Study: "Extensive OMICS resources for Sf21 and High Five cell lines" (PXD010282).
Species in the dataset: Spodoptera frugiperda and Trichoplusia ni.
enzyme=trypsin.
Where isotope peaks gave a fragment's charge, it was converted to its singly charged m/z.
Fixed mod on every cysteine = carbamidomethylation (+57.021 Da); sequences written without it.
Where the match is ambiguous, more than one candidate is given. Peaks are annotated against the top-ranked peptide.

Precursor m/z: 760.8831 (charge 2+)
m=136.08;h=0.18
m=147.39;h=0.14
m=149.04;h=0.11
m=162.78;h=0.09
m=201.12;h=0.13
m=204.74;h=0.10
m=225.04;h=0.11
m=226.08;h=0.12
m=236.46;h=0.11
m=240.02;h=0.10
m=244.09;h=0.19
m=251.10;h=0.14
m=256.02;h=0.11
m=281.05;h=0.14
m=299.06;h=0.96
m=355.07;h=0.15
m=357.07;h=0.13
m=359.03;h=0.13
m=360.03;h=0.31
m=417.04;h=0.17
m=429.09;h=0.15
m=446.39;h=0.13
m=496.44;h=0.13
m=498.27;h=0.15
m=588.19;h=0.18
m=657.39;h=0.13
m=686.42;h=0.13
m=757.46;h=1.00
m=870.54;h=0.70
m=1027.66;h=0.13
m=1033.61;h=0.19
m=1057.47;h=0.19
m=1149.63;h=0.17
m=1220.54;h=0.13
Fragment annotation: 757.46 [y7], 870.54 [y8], 244.09 [b2], 1033.61 [y9], 136.08 [imm Y], 686.42 [y6], 226.08 [b2-H2O]
Peptide: ENEDYIAAQQVLK, probability 90%
Calculated mass: 1519.7518 Da
Measured neutral mass: 1519.752 Da